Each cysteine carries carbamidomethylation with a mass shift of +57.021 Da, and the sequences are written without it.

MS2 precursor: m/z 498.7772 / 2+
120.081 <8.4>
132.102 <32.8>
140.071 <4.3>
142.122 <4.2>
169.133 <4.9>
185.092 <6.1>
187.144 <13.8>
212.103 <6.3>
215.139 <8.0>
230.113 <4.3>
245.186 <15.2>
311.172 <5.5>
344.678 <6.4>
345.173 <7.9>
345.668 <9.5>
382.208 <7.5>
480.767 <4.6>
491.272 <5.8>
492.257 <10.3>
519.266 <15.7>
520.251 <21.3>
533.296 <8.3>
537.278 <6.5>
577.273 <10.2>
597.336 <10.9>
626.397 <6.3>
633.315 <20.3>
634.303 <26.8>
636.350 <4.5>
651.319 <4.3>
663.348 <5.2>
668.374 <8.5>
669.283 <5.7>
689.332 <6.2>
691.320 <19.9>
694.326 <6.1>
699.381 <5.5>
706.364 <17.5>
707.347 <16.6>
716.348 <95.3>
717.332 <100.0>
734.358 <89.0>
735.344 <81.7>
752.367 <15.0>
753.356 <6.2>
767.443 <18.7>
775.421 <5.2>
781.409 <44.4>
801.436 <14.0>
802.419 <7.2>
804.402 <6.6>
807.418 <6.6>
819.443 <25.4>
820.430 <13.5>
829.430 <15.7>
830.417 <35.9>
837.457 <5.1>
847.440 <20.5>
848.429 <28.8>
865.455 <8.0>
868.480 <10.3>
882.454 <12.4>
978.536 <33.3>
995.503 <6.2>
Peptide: QTVAHGGTLL
Reliability: 99%
Formula: C43H73N13O14
Error: -0.1 ppm
Protein: Small ribosomal subunit protein uS2 (rpsB, A0A857A8H1)
Organism: Schaalia odontolytica
Residues the ladder does not order: none
Peaks accounted for:
mz,ion
132.10,y1
245.19,y2
597.34,y6
668.37,y7
767.44,y8
868.48,y9
230.11,b2
537.28,b5
651.32,b7
752.37,b8
865.46,b9
212.10,b2-H2O
311.17,b3-H2O
382.21,b4-H2O
519.27,b5-H2O
520.25,b5-NH3
577.27,b6-NH3
633.32,b7-H2O
634.30,b7-NH3
734.36,b8-H2O
735.34,b8-NH3
847.44,b9-H2O
848.43,b9-NH3
837.46,a9
187.14,int. TL-CO
215.14,int. TL

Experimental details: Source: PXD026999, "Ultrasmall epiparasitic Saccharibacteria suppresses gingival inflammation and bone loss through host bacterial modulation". Sample organism: Schaalia odontolytica. enzyme=trypsin. What were the spectra measured on? Orbitrap Fusion.